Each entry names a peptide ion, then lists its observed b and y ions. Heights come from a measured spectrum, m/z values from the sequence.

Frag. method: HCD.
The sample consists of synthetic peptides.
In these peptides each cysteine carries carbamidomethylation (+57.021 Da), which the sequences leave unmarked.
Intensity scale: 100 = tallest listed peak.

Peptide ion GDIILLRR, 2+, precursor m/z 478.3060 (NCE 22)
    175.119|10 "y1+"
    286.140|3 "b3+"
    335.740|1 "y5++"
    392.282|100 "y6++"
    399.224|3 "b4+"
    444.304|1 "y3+"
    512.308|1 "b5+"
    557.388|4 "y4+"
    781.493|9 "b7+"

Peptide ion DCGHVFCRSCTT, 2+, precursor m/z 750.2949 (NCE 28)
    120.066|2 "y1+"
    221.113|5 "y2+"
    276.065|6 "b2+"
    333.086|2 "b3+"
    381.144|4 "y3+"
    468.176|2 "y4+"
    470.145|67 "b4+"
    516.711|4 "b8++"
    560.227|5 "b9++"
    569.214|53 "b5+"
    584.255|37 "y9++"
    612.766|36 "y10++"
    624.277|13 "y5+"
    640.242|36 "b10++"
    690.766|51 "b11++"
    692.781|80 "y11++"
    716.282|17 "b6+"
    784.308|32 "y6+"
    876.313|7 "b7+"
    931.376|100 "y7+"
    1030.444|54 "y8+"
    1032.414|4 "b8+"
    1119.446|3 "b9+"
    1167.503|6 "y9+"
    1224.525|10 "y10+"
    1279.477|2 "b10+"

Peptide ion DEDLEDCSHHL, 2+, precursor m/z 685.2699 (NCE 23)
    245.077|30 "b2+"
    269.161|13 "y2+"
    360.104|86 "b3+"
    406.220|9 "y3+"
    449.180|3 "y7++"
    473.188|40 "b4+"
    493.252|17 "y4+"
    505.722|25 "y8++"
    563.235|99 "y9++"
    602.230|22 "b5+"
    619.723|36 "b10++"
    627.756|50 "y10++"
    653.282|35 "y5+"
    717.257|16 "b6+"
    768.309|78 "y6+"
    877.288|5 "b7+"
    897.352|100 "y7+"
    964.320|2 "b8+"
    1010.436|29 "y8+"
    1101.379|9 "b9+"
    1125.463|33 "y9+"
    1238.438|2 "b10+"
    1254.505|1 "y10+"

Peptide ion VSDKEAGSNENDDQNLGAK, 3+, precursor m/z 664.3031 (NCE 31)
    147.113|38 "y1+"
    187.108|26 "b2+"
    218.150|14 "y2+"
    275.171|100 "y3+"
    388.255|29 "y4+"
    502.298|46 "y5+"
    509.228|28 "b10++"
    630.357|33 "y6+"
    687.331|32 "b7+"
    745.384|81 "y7+"
    774.363|40 "b8+"
    860.411|96 "y8+"
    888.406|33 "b9+"
    946.417|24 "y18++"
    974.454|95 "y9+"

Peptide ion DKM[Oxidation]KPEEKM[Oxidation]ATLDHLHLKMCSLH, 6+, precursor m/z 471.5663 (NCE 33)
    156.077|100 "y1+"
    244.129|5 "b2+"
    269.161|4 "y2+"
    292.137|2 "b7+++"
    324.136|1 "y5++"
    342.505|7 "y8+++"
    356.193|3 "y3+"
    380.200|7 "y9+++"
    388.183|4 "y6++"
    391.165|1 "b3+"
    407.527|1 "b10+++"
    425.886|8 "y10+++"
    444.725|6 "y7++"
    464.229|4 "y11+++"
    501.750|3 "b8++"
    513.255|11 "y8++"
    516.224|5 "y4+"
    517.246|2 "b13+++"
    519.260|3 "b4+"
    535.606|6 "y13+++"
    559.285|3 "y14+++"
    569.797|3 "y9++"
    638.326|2 "y10++"
    647.264|5 "y5+"
    695.840|2 "y11++"
    775.359|3 "y6+"
    775.365|3 "b13++"
    888.443|1 "y7+"
    1025.502|1 "y8+"
    1025.508|1 "b17++"

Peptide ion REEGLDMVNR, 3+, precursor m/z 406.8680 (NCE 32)
    175.119|72 "y1+"
    289.162|53 "y2+"
    388.230|75 "y3+"
    415.194|20 "b3+"
    472.215|100 "b4+"
    519.271|51 "y4+"
    585.299|28 "b5+"
    634.298|47 "y5+"
    700.326|66 "b6+"
    831.367|6 "b7+"

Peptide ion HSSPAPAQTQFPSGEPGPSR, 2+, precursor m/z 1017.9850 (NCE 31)
    175.119|10 "y1+"
    225.098|61 "b2+"
    312.130|25 "b3+"
    416.225|8 "y4+"
    480.220|32 "b5+"
    513.278|86 "y5+"
    642.321|8 "y6+"
    648.310|9 "b7+"
    699.342|10 "y7+"
    776.369|12 "b8+"
    778.379|52 "y15++"
    862.424|29 "y17++"
    883.427|75 "y9+"
    905.940|23 "y18++"
    1005.475|11 "b10+"
    1030.495|40 "y10+"
    1152.543|19 "b11+"
    1158.554|24 "y11+"
    1259.601|39 "y12+"
    1387.660|22 "y13+"
    1458.697|14 "y14+"
    1522.692|18 "b15+"
    1555.750|100 "y15+"
    1626.787|15 "y16+"
    1723.840|77 "y17+"
    1810.872|33 "y18+"
    1897.904|17 "y19+"

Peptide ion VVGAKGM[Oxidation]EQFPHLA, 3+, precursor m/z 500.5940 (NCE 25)
    199.144|15 "b2+"
    203.139|4 "y2+"
    256.166|1 "b3+"
    340.198|2 "y3+"
    437.251|5 "y4+"
    584.319|3 "y5+"
    587.290|4 "y10++"
    622.808|2 "y11++"
    651.319|100 "y12++"
    700.853|22 "y13++"
    705.864|1 "b13++"
    712.378|1 "y6+"
    1045.477|2 "y9+"

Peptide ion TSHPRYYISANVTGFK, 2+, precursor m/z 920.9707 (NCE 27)
    147.113|24 "y1+"
    294.181|45 "y2+"
    326.146|40 "b3+"
    351.203|72 "y3+"
    452.250|100 "y4+"
    551.319|19 "y5+"
    588.793|11 "b10++"
    645.815|93 "b11++"
    665.362|16 "y6+"
    695.349|80 "b12++"
    736.399|12 "y7+"
    745.873|33 "b13++"
    758.401|43 "y13++"
    774.384|61 "b14++"
    823.431|33 "y8+"
    826.931|49 "y14++"
    847.918|65 "b15++"
    905.426|13 "b7+"
    1018.510|45 "b8+"
    1176.580|19 "b10+"
    1290.623|25 "b11+"
    1389.691|45 "b12+"
    1547.760|33 "b14+"

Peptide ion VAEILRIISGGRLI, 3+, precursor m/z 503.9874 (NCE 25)
    132.102|1 "y1+"
    171.113|19 "b2+"
    300.155|7 "b3+"
    301.685|1 "y6++"
    341.716|4 "b6++"
    358.227|1 "y7++"
    398.258|3 "b7++"
    413.239|2 "b4+"
    454.800|1 "b8++"
    492.819|5 "y9++"
    498.316|1 "b9++"
    515.330|6 "y5+"
    549.361|21 "y10++"
    602.362|16 "y6+"
    605.903|24 "y11++"
    670.425|100 "y12++"
    682.425|2 "b6+"
    705.943|60 "y13++"
    715.446|2 "y7+"
    795.509|6 "b7+"
    828.530|1 "y8+"
    908.593|1 "b8+"

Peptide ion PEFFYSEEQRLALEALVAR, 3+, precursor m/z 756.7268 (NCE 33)
    175.119|35 "y1+"
    227.103|57 "b2+"
    374.171|22 "b3+"
    521.239|4 "b4+"
    529.346|11 "y5+"
    620.380|6 "y11++"
    657.293|5 "b10++"
    684.902|6 "y12++"
    749.423|6 "y13++"
    792.939|44 "y14++"
    874.471|56 "y15++"
    948.005|62 "y16++"
    1021.539|100 "y17++"
    1086.060|31 "y18++"

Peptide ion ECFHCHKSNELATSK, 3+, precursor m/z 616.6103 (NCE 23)
    147.113|15 "y1+"
    234.145|17 "y2+"
    290.081|28 "b2+"
    335.193|10 "y3+"
    406.230|8 "y4+"
    437.149|5 "b3+"
    489.267|34 "y9++"
    500.200|59 "b7++"
    519.314|9 "y5+"
    543.716|12 "b8++"
    557.796|11 "y10++"
    637.812|56 "y11++"
    648.356|7 "y6+"
    665.259|12 "b10++"
    706.341|42 "y12++"
    721.801|6 "b11++"
    734.238|8 "b5+"
    757.319|11 "b12++"
    762.399|10 "y7+"
    779.875|100 "y13++"
    807.843|15 "b13++"
    849.431|49 "y8+"
    851.359|21 "b14++"
    859.891|5 "y14++"
    871.297|11 "b6+"

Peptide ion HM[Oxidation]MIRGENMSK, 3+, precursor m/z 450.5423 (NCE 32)
    147.113|61 "y1+"
    234.145|37 "y2+"
    285.102|15 "b2+"
    343.167|3 "b5++"
    365.185|4 "y3+"
    416.142|4 "b3+"
    436.199|15 "b7++"
    467.742|5 "y8++"
    479.228|22 "y4+"
    493.221|100 "b8++"
    533.263|33 "y9++"
    558.741|19 "b9++"
    602.257|16 "b10++"
    606.780|19 "y10++"
    985.434|16 "b8+"

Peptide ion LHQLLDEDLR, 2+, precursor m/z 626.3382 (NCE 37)
    175.119|15 "y1+"
    251.150|83 "b2+"
    288.203|100 "y2+"
    379.209|31 "b3+"
    403.230|6 "y3+"
    492.293|5 "b4+"
    501.267|1 "y8++"
    532.273|19 "y4+"
    569.796|11 "y9++"
    605.377|1 "b5+"
    647.299|11 "y5+"
    720.404|1 "b6+"
    760.384|19 "y6+"
    873.468|37 "y7+"
    964.473|1 "b8+"
    1001.526|43 "y8+"
    1138.585|1 "y9+"